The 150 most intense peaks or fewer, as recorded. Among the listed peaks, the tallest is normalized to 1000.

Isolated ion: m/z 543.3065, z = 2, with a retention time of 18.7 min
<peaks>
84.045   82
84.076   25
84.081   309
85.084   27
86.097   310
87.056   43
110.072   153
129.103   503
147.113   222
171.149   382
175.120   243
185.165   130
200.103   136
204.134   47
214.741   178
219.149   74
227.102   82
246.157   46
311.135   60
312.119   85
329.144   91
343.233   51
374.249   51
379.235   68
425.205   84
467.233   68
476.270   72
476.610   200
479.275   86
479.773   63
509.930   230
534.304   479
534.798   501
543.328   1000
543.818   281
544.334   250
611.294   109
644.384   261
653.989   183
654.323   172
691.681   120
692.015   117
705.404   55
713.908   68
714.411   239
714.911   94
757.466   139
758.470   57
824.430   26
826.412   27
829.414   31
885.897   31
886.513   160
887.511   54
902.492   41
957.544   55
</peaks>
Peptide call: QAELAAQKAR
Confidence in the match: very strong, 99%
PTMs: none | Chemical formula: C45H80N16O15 | Monoisotopic mass: 1084.5989 Da | Precursor mass error: -0.4 ppm | Matched intensity: 39% | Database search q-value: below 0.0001 | Precursor neutral mass: 1084.598 Da | Residues whose order the peaks leave open: A5-Q7
Assigned peaks: 534.798 -> precursor-NH3++, 534.304 -> precursor-H2O++, 86.097 -> imm. L/I, 84.081 -> imm. K-NH3, 644.384 -> y6+, 175.120 -> y1+, 886.513 -> y8+, 757.466 -> y7+, 200.103 -> b2+, 329.144 -> b3+, 479.275 -> y9++, 312.119 -> b3-NH3+, 425.205 -> b4-NH3+, 84.045 -> imm. E-H2O, 379.235 -> y7++, 479.773 -> y9++ iso1, 311.135 -> b3-H2O+, 758.470 -> y7+ iso1, 957.544 -> y9+, 887.511 -> y8+ iso1, 374.249 -> y3+, 246.157 -> y2+, 85.084 -> imm. K-NH3 iso1

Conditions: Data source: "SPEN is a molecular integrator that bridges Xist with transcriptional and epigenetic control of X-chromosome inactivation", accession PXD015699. The analysed material came from Mus musculus. The digest was prepared with trypsin. The fragmentation method was HCD, and the measurements were made on Q Exactive HF-X.